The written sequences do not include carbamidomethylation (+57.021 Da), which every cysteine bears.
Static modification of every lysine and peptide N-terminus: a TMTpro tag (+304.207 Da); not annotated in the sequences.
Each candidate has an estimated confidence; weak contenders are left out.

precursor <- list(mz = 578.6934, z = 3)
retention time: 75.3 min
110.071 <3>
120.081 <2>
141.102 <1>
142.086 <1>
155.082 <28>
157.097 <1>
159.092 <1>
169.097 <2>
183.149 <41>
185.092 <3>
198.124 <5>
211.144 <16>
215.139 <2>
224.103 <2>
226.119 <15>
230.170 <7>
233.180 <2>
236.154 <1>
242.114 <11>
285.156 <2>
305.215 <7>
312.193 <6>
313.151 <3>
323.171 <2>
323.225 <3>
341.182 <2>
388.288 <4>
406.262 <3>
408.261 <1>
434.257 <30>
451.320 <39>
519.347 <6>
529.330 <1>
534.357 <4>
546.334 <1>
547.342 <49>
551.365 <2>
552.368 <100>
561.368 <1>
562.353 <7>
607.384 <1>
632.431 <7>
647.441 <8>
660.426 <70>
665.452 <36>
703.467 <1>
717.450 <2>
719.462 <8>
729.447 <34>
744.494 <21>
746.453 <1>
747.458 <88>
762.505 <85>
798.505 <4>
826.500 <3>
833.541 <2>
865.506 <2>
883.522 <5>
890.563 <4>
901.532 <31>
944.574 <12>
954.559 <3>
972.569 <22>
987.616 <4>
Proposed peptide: ELLSPGAPLTK - 99%
Modifications: only the fixed ones; Calculated mass: 1733.0584 Da; Intensity explained: 93%; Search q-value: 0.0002; Organism: Rattus norvegicus; Measured neutral mass: 1733.058 Da; Residues whose order the peaks leave open: none
Fragment matches:
110.071 <3> <n/a>
120.081 <2> <n/a>
141.102 <1> <int AP-CO>
142.086 <1> <n/a>
155.082 <28> <int PG>
157.097 <1> <int SP-CO>
159.092 <1> <n/a>
169.097 <2> <int AP>
183.149 <41> <int PL-CO>
185.092 <3> <int SP>
198.124 <5> <n/a>
211.144 <16> <int PL>
215.139 <2> <int LT>
224.103 <2> <int SPG-H2O>
226.119 <15> <int PGA>
230.170 <7> <n/a>
233.180 <2> <n/a>
236.154 <1> <n/a>
242.114 <11> <int SPG>
285.156 <2> <n/a>
305.215 <7> <cleaved tag>
312.193 <6> <int PLT>
313.151 <3> <int SPGA>
323.171 <2> <int PGAP>
323.225 <3> <n/a>
341.182 <2> <n/a>
388.288 <4> <n/a>
406.262 <3> <a1>
408.261 <1> <n/a>
434.257 <30> <b1>
451.320 <39> <y1>
519.347 <6> <a2>
529.330 <1> <b2-H2O>
534.357 <4> <y2-H2O>
546.334 <1> <n/a>
547.342 <49> <b2>
551.365 <2> <n/a>
552.368 <100> <y2>
561.368 <1> <n/a>
562.353 <7> <n/a>
607.384 <1> <n/a>
632.431 <7> <a3>
647.441 <8> <y3-H2O>
660.426 <70> <b3>
665.452 <36> <y3>
703.467 <1> <n/a>
717.450 <2> <n/a>
719.462 <8> <a4>
729.447 <34> <b4-H2O>
744.494 <21> <y4-H2O>
746.453 <1> <n/a>
747.458 <88> <b4>
762.505 <85> <y4>
798.505 <4> <n/a>
826.500 <3> <b5-H2O>
833.541 <2> <y5>
865.506 <2> <n/a>
883.522 <5> <b6-H2O>
890.563 <4> <y6>
901.532 <31> <b6>
944.574 <12> <a7>
954.559 <3> <b7-H2O>
972.569 <22> <b7>
987.616 <4> <y7>

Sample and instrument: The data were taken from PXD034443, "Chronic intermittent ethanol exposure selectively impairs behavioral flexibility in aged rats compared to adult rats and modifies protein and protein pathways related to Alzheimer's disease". Organism of origin: Rattus norvegicus. Recorded for this sample: material: hippocampus; time: young adult (8 weeks old at start); tmt mix: ethanol gavage and water gavage rats; fraction: 10. The proteins had been digested by trypsin. Spectra from Q Exactive HF.